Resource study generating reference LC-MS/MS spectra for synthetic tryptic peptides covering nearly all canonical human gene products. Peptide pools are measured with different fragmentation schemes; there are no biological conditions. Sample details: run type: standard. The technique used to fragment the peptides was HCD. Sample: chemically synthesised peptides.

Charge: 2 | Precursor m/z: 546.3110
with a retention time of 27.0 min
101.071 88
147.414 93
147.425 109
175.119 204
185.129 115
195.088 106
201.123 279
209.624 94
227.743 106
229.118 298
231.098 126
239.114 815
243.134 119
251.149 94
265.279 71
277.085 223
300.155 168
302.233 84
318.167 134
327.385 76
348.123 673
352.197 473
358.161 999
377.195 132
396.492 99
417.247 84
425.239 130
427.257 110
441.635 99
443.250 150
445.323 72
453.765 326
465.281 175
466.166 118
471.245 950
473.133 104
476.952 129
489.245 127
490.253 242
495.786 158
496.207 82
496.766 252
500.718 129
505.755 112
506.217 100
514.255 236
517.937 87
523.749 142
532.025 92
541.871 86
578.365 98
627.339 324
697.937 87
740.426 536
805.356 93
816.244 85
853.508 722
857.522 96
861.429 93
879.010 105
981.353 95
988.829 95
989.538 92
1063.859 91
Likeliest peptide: THLILHMAR
Est. probability: 99%
PTMs: none | Precursor error: +0.4 ppm | Cleavages seen: 7 of 8 | Measured neutral mass: 1090.607 Da | Order not shown by the fragments: M7-A8
Ion assignments:
- 175.119: y1
- 239.114: b2
- 352.197: b3
- 377.195: y3
- 427.257: y7(2+)
- 465.281: b4
- 495.786: y8(2+)
- 514.255: y4
- 578.365: b5
- 627.339: y5
- 740.426: y6
- 853.508: y7